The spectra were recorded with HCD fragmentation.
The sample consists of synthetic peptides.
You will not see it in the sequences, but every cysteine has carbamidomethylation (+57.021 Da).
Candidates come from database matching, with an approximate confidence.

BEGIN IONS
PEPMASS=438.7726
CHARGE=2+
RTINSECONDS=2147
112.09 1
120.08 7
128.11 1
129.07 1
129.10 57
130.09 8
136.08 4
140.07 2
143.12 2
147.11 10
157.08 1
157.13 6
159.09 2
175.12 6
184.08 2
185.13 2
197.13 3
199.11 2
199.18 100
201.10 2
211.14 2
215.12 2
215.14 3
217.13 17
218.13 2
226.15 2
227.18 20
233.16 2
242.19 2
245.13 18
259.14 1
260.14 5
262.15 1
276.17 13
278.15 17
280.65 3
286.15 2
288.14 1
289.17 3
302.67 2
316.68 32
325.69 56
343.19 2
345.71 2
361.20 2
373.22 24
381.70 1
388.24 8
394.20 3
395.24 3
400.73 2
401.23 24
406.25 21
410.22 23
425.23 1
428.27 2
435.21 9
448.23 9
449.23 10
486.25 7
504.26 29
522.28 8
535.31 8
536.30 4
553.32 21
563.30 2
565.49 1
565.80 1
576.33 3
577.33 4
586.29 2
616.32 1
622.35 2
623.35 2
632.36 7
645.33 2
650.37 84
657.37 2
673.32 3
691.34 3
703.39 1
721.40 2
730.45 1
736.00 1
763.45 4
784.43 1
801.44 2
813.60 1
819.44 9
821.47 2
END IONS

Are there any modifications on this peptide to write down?
No reportable modification.

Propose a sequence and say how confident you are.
{"LLPFKMK": "99%"}

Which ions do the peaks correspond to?
199.18 -> a2; 650.37 -> y5; 129.10 -> y1-18; 325.69 -> y5^2+; 504.26 -> int. PFKM; 373.22 -> int. PFK; 553.32 -> y4; 406.25 -> y3; 227.18 -> b2; 245.13 -> int. PF; 217.13 -> int. PF-28; 278.15 -> y2; 276.17 -> int. FK; 147.11 -> y1; 388.24 -> y3-18; 130.09 -> y1-17; 535.31 -> y4-18; 120.08 -> imm. F; 260.14 -> y2-18; 763.45 -> y6; 211.14 -> int. LP

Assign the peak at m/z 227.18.
m/z 227.18 is labelled b2, which refers to the first 2 residues (LL), charge 1+.